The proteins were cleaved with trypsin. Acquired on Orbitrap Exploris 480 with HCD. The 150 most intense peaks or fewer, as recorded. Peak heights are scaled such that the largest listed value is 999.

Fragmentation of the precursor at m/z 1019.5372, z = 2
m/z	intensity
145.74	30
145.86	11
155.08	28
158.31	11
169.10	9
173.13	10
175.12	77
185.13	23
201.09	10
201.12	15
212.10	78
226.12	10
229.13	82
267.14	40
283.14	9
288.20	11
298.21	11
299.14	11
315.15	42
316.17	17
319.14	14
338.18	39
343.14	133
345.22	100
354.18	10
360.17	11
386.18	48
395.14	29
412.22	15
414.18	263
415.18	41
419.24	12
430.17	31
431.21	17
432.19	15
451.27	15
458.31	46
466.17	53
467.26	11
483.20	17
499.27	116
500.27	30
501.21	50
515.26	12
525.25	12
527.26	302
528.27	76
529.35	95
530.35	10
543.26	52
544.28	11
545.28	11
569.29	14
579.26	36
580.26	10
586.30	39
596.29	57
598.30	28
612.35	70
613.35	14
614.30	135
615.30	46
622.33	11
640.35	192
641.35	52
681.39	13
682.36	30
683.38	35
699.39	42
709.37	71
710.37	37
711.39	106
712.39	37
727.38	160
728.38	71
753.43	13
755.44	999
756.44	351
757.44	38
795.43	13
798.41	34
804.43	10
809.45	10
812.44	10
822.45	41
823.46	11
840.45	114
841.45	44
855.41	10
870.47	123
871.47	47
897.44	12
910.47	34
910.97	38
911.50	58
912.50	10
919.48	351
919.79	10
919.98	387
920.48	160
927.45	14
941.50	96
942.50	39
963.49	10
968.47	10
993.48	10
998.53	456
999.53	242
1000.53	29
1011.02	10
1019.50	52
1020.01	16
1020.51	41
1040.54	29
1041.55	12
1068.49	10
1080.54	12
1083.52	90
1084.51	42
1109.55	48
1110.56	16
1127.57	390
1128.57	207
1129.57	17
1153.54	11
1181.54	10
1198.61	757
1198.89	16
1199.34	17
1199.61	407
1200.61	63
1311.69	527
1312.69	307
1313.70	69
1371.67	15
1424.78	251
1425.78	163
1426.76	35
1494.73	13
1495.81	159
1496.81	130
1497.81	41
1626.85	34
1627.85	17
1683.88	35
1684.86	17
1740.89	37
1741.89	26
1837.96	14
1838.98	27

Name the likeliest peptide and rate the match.
1) LSPGGMALLAEGADPEALGLR: 99%

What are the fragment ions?
175.12  y1
288.20  y2
345.22  y3
458.31  y4
529.35  y5
755.44  y7
870.47  y8
941.50  y9
998.53  y10
1127.57  y11
1198.61  y12
1311.69  y13
1424.78  y14
1495.81  y15
1626.85  y16
1683.88  y17
1740.89  y18
919.48  y19^2
201.12  b2
412.22  b5
543.26  b6
614.30  b7
727.38  b8
911.50  b10
1040.54  b11
1109.55  y11-18
910.47  y19-18^2
525.25  b6-18
596.29  b7-18
709.37  b8-18
822.45  b9-18
173.13  a2
515.26  a6
586.30  a7
699.39  a8
1011.02  parent-17^2
155.08  internal PG
185.13  internal AL
201.09  internal AE
212.10  internal PGG
298.21  internal ALL
299.14  internal SPGG
316.17  internal MAL
343.14  internal PGGM
414.18  internal PGGMA
527.26  internal PGGMAL
415.18  internal PGGMA M+1
528.27  internal PGGMAL M+1
530.35  y5 M+1
615.30  b7 M+1
710.37  b8-18 M+1
728.38  b8 M+1
756.44  y7 M+1
757.44  y7 M+2
871.47  y8 M+1
910.97  y19-18^2 M+1
919.98  y19^2 M+1
920.48  y19^2 M+2
942.50  y9 M+1
999.53  y10 M+1
1000.53  y10 M+2
1041.55  b11 M+1
1110.56  y11-18 M+1
1128.57  y11 M+1
1129.57  y11 M+2
1199.61  y12 M+1
1200.61  y12 M+2
1312.69  y13 M+1
1313.70  y13 M+2
1425.78  y14 M+1
1496.81  y15 M+1
1497.81  y15 M+2
1627.85  y16 M+1
1741.89  y18 M+1

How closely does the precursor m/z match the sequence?
The deviation from the calculated m/z of 1019.5355 is +1.7 ppm.

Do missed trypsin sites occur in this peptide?
Count: 0.

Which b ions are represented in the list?
b2, b5, b6, b7, b8, b10 and b11.

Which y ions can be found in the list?
y1, y2, y3, y4, y5, y7, y8, y9, y10, y11, y12, y13, y14, y15, y16, y17, y18 and y19.